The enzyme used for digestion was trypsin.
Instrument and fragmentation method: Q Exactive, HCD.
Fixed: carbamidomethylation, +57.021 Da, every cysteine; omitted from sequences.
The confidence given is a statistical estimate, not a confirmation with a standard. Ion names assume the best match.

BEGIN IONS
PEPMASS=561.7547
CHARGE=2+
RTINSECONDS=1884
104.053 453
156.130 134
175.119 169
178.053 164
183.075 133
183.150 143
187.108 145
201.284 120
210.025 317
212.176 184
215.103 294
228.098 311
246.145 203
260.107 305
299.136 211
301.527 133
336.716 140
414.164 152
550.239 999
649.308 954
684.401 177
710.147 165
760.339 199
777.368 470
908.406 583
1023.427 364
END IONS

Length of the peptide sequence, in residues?
9 residues long.

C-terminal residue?
R = arginine.

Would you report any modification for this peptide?
No, none.

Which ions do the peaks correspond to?
175.119 (y1) | 550.239 (y4) | 649.308 (y5) | 777.368 (y6) | 908.406 (y7) | 1023.427 (y8) | 215.103 (b2) | 760.339 (y6-17) | 187.108 (a2) | 260.107 (internal MQ) | 104.053 (immonium M)

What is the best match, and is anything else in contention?
VDMQVSQCR
Match probability: 0.99

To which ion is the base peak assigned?
What appears at m/z 550.239 is y4, namely the last 4 residues (SQCR), charge 1+.

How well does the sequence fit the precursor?
Expected m/z 561.7552; deviation -0.8 ppm.

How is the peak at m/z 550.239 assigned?
The ion at m/z 550.239 is y4, corresponding to the last 4 residues (SQCR), charge 1+.

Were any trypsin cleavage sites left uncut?
No.